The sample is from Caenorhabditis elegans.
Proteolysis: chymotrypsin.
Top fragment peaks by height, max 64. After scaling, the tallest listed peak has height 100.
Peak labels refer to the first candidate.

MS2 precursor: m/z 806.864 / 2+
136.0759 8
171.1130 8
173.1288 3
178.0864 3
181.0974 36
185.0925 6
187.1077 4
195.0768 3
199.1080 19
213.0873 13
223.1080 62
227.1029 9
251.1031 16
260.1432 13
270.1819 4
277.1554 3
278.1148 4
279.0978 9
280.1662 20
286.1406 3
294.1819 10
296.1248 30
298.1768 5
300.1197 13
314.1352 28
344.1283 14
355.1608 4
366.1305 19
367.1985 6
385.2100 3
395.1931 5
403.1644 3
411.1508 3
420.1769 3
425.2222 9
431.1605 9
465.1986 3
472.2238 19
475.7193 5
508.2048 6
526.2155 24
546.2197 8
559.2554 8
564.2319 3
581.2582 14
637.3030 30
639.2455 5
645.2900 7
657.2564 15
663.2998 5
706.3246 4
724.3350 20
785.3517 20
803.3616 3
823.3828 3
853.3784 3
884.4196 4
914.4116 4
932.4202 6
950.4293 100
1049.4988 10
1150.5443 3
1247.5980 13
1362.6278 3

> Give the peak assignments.
y2	294.1819
y3	425.2222
y5	637.3030
y6	724.3350
y7	853.3784
y8	950.4293
y8++	475.7193
y9	1049.4988
y10	1150.5443
y11	1247.5980
y12	1362.6278
b2	251.1031
b3	366.1305
b5	564.2319
b6	663.2998
y2-NH3	277.1554
y6-H2O	706.3246
y8-H2O	932.4202
b5-H2O	546.2197
b6-H2O	645.2900
a2	223.1080
internal-PT-CO	171.1130
internal-PT-H2O	181.0974
internal-SP	185.0925
internal-PT	199.1080
internal-DP	213.0873
internal-PE	227.1029
internal-MK	260.1432
internal-YD	279.0978
internal-PTV-H2O	280.1662
internal-DPT-H2O	296.1248
internal-PTV	298.1768
internal-SPD	300.1197
internal-DPT	314.1352
internal-PDM	344.1283
internal-SPDM	431.1605
internal-PDMK	472.2238
internal-PESPD	526.2155
internal-PESPDM	657.2564
Imm-Y	136.0759

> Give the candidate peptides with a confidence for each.
SYDPTVPESPDMKF - almost certain, 99%

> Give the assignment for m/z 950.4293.
Ion: y8. m/z: 950.4293. Corresponds to the last 8 residues (PESPDMKF), charge 1+.